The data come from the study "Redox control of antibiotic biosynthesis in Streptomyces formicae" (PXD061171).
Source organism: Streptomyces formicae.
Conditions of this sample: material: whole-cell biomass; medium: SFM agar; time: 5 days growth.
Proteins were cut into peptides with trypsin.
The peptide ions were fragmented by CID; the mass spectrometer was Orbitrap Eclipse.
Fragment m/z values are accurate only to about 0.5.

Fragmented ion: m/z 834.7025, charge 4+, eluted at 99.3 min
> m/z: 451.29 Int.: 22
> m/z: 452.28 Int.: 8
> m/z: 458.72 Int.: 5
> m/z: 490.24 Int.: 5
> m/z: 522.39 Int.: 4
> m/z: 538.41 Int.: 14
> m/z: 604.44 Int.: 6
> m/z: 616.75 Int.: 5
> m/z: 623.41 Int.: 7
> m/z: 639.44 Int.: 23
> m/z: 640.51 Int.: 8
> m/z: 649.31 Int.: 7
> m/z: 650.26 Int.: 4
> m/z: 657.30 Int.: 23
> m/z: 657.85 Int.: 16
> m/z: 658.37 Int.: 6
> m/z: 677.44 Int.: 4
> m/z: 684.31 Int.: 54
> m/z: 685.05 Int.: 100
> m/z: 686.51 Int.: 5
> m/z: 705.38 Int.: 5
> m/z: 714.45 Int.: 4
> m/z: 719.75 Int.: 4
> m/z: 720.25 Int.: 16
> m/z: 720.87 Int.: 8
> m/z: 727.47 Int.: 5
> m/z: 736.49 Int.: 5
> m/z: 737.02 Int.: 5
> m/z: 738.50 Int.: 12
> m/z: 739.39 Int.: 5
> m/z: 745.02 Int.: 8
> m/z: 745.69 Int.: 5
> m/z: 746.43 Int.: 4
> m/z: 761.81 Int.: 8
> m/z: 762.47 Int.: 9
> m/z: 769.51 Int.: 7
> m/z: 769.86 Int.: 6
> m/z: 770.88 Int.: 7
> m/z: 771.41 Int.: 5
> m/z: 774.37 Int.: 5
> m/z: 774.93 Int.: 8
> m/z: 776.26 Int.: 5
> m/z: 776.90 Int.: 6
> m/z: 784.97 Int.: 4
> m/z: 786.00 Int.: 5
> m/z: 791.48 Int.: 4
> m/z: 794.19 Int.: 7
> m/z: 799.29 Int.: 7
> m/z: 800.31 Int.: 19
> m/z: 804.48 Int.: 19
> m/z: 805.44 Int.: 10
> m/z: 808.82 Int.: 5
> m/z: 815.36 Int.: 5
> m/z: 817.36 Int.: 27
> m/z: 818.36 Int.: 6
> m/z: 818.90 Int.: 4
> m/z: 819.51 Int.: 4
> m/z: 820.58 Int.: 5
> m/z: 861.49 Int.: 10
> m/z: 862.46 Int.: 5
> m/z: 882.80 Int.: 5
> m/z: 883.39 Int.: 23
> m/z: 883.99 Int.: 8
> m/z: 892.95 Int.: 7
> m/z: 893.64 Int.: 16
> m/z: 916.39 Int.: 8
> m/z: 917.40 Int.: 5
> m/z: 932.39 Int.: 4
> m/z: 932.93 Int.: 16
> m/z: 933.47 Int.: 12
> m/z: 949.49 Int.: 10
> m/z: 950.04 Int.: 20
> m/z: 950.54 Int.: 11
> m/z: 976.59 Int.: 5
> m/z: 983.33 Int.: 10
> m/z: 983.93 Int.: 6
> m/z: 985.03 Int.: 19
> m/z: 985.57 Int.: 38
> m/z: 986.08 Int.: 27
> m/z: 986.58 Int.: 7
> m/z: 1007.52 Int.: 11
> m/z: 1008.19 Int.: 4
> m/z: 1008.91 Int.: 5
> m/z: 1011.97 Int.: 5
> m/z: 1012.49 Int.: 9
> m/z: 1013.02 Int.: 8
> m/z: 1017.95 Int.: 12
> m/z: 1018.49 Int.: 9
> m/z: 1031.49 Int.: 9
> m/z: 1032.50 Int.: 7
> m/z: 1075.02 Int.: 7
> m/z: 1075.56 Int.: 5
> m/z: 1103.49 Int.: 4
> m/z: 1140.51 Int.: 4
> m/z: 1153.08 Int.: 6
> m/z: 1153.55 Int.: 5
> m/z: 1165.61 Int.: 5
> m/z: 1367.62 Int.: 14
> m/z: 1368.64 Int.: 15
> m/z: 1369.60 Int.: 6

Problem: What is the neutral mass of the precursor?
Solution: 3334.781 Da, where the mass equals 4 times (m/z − 1.00728).

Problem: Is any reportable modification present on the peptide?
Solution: Yes, as follows: a TMTpro tag on the N-terminus.

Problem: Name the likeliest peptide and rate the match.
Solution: (+304.21)-WITVGPVGQAGTSILLAPPAADPGITEDER (99%)

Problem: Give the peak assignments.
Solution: 684.31 = y13++, 985.57 = b17++, 950.04 = b16++, 804.48 = b4, 932.93 = y18++, 1368.64 = y13 iso1, 1367.62 = y13, 983.33 = y19++, 805.44 = b4 iso1, 861.49 = b5, 1012.49 = y20++, 1031.49 = y9, 762.47 = y6, 883.99 = b15-H2O++, 916.39 = y8, 649.31 = y5, 1032.50 = y9 iso1, 604.44 = b2, 862.46 = b5 iso1, 705.38 = b3, 917.40 = y8 iso1, 677.44 = a3

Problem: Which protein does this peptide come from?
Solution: Putative lyase (KY5_7978, A0A291QN96), residues 41 to 70.

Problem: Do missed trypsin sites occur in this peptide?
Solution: No missed cleavages.

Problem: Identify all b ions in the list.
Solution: b2, b3, b4, b5, b16 and b17.

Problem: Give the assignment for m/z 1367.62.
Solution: Identity of m/z 1367.62: y13 - the last 13 residues (PPAADPGITEDER), charge 1+.